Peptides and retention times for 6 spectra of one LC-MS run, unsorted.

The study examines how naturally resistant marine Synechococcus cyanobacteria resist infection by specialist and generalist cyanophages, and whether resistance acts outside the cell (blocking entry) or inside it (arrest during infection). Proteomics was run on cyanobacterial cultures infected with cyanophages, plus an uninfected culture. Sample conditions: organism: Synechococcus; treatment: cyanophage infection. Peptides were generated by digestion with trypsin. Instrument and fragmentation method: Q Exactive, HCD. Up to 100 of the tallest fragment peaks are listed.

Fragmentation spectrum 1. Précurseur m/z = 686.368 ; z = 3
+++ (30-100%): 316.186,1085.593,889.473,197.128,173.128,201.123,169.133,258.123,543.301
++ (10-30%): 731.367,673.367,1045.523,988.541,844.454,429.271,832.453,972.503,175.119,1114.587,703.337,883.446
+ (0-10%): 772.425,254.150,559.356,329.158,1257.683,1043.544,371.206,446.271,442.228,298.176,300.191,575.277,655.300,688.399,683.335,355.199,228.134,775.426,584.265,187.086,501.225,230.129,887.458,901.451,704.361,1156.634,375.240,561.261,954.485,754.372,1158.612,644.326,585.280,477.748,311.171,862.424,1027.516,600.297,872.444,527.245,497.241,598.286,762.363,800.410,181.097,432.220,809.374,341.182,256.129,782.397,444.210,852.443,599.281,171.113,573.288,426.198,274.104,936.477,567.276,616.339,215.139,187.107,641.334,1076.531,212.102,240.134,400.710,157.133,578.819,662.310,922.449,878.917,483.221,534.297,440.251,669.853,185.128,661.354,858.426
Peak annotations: 1085.593 is y11; 889.473 is y9; 197.128 is PV internal; 173.128 is a2; 201.123 is b2; 169.133 is PV-CO internal; 543.301 is y11²⁺; 988.541 is y10; 832.453 is y8; 972.503 is b10; 175.119 is y1; 883.446 is b9-H2O; 254.150 is PVG internal; 559.356 is y5; 1257.683 is y13; 446.271 is y4; 442.228 is b9-H2O²⁺; 300.191 is b3; 688.399 is y6; 228.134 is AK[+27.9949] internal; 775.426 is y7; 901.451 is b9; 1156.634 is y12; 375.240 is y3; 954.485 is b10-H2O; 644.326 is b7; 477.748 is b10-H2O²⁺; 311.171 is PVGG internal; 872.444 is y9-NH3; 527.245 is PVGGSE internal; 800.410 is b8; 782.397 is b8-H2O; 444.210 is DAK[+27.9949]T internal; 573.288 is b6; 274.104 is SAD internal; 187.107 is VS internal; 400.710 is b8²⁺; 157.133 is LA-CO internal; 578.819 is y12²⁺; 534.297 is y11-H2O²⁺; 440.251 is b5-H2O; 185.128 is LA internal
Possible sequences:
1. TVVSADAK[+27.9949]TAPVGGSELASLR	0.90
RT (min): 146.5

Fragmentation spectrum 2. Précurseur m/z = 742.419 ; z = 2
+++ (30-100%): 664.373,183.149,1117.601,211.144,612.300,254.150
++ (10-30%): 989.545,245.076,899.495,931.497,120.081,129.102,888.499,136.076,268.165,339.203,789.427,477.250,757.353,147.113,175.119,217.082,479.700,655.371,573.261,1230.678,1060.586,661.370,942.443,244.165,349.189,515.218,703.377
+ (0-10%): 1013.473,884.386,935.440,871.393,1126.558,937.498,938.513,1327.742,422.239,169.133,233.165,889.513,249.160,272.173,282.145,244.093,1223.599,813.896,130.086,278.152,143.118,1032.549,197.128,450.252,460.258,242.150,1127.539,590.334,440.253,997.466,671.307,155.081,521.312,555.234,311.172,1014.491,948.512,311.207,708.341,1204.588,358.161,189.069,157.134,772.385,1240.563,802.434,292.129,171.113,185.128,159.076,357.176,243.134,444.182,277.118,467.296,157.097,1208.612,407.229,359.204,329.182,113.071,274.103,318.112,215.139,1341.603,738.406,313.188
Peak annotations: 664.373 is y13²⁺; 1117.601 is y11; 254.150 is b3; 989.545 is y9; 129.102 is a2; 888.499 is y8; 268.165 is PIG internal; 339.203 is PIGA internal; 789.427 is y7; 477.250 is y4; 147.113 is y1; 655.371 is y13-H2O²⁺; 1230.678 is y12; 1060.586 is y10; 661.370 is y6; 349.189 is y3; 1327.742 is y13; 130.086 is y1-NH3; 278.152 is y2; 242.150 is IGA internal; 590.334 is y5; 440.253 is PIGAT internal; 311.172 is TVQ-H2O internal; 157.097 is b2; 329.182 is TVQ internal; 313.188 is QAI internal
Possible sequences:
1. GVPIGATVQAIQAMK	0.99
RT (min): 170.9

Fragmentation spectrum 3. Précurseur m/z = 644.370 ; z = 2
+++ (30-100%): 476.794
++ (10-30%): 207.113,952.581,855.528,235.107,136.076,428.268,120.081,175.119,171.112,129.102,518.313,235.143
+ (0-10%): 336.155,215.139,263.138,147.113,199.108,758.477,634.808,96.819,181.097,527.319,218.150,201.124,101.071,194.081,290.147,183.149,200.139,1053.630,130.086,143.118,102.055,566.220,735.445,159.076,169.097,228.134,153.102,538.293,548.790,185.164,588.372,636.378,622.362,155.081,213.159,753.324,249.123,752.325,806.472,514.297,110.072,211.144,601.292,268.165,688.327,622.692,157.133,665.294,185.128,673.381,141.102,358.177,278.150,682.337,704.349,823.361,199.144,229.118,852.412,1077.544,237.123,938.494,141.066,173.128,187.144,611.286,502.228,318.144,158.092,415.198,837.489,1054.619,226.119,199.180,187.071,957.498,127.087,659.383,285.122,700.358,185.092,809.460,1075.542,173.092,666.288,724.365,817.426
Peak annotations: 476.794 is y10²⁺; 207.113 is a2; 952.581 is y10; 855.528 is y9; 235.107 is b2; 428.268 is y9²⁺; 120.081 is imm F; 171.112 is GI internal; 129.102 is y1-H2O; 518.313 is y11-H2O²⁺; 336.155 is b3; 215.139 is IT internal; 147.113 is y1; 199.108 is TP internal; 758.477 is y8; 181.097 is TP-H2O internal; 527.319 is y11²⁺; 218.150 is y2; 201.124 is y2-NH3; 200.139 is y2-H2O; 1053.630 is y11; 130.086 is y1-NH3; 143.118 is GI-CO internal; 588.372 is y6; 155.081 is PG internal; 249.123 is FT internal; 268.165 is PGI internal; 187.144 is IT-CO internal; 318.144 is b3-H2O; 415.198 is b4-H2O; 127.087 is PG-CO internal
Possible sequences:
1. SFTPPGITVAVAK	0.99
RT (min): 141.6

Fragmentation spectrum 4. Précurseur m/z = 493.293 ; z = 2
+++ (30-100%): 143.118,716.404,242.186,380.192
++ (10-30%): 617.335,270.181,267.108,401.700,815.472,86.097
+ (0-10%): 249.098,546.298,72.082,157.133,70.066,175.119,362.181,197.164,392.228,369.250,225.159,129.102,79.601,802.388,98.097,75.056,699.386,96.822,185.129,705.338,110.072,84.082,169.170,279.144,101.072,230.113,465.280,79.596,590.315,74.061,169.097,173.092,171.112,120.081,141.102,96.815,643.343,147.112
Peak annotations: 143.118 is a1; 716.404 is y7; 242.186 is a2; 617.335 is y6; 270.181 is b2; 815.472 is y8; 86.097 is imm L/I; 546.298 is y5; 72.082 is imm V; 175.119 is y1; 369.250 is b3; 101.072 is imm Q; 230.113 is TQ internal; 74.061 is imm T; 173.092 is AT internal; 171.112 is b1
Possible sequences:
1. [+57.0215]-IVVATQAAR	0.85
RT (min): 58.0

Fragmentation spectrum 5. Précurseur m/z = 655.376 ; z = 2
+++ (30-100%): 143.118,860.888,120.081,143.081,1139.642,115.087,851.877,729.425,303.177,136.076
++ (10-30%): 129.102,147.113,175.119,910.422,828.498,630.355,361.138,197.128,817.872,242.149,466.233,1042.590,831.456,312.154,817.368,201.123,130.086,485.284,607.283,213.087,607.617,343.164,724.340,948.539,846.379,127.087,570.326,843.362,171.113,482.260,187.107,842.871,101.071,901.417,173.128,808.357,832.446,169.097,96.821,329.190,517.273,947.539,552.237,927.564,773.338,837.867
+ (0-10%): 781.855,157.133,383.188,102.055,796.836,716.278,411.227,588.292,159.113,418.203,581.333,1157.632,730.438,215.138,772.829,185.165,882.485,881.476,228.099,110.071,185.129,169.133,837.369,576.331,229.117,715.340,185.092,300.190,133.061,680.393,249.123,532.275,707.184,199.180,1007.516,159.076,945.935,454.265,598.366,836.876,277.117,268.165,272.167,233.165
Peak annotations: 143.118 is a1; 1139.642 is y10; 729.425 is y6; 303.177 is y2; 175.119 is y1; 828.498 is y7; 630.355 is y5; 1042.590 is y9; 312.154 is PDV internal; 570.326 is y10²⁺; 171.113 is b1; 482.260 is b4; 101.071 is imm Q; 517.273 is y4; 927.564 is y8; 383.188 is b3; 411.227 is PDVV internal; 418.203 is y3; 581.333 is b5; 680.393 is b6; 454.265 is a4; 268.165 is b2
Possible sequences:
1. [+57.0215]-LPDVVVLVDQR	0.90
RT (min): 164.2

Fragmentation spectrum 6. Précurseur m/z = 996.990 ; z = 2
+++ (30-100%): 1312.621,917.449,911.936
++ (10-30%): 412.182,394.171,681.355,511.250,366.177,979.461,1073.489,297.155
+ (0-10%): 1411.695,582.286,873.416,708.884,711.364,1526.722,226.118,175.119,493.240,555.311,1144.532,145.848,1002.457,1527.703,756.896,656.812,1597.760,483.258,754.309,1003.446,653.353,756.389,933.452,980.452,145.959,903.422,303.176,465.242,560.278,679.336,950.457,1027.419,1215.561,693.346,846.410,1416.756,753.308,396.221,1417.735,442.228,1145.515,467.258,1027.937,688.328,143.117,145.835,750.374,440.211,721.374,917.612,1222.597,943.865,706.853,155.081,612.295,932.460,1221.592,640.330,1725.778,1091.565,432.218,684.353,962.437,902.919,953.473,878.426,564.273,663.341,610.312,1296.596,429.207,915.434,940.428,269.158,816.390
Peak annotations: 1312.621 is y12; 911.936 is y18²⁺; 412.182 is PGAAD internal; 681.355 is b8; 511.250 is PGAADV internal; 1073.489 is y9; 297.155 is PGAA internal; 1411.695 is y13; 582.286 is b7; 873.416 is y7; 1526.722 is y14; 226.118 is PGA internal; 175.119 is y1; 1144.532 is y10; 1002.457 is y8; 656.812 is y12²⁺; 1597.760 is y15; 903.422 is y18-NH3²⁺; 303.176 is y2; 560.278 is y4; 1215.561 is y11; 396.221 is b5; 467.258 is b6; 688.328 is y5; 143.117 is a2; 440.211 is PAAAE internal; 155.081 is PG internal; 432.218 is y3; 902.919 is y18-H2O²⁺; 564.273 is b7-H2O; 663.341 is b8-H2O; 816.390 is y6
Possible sequences:
1. AVPGAADVPAAAEGQQQEQR	0.99
RT (min): 94.3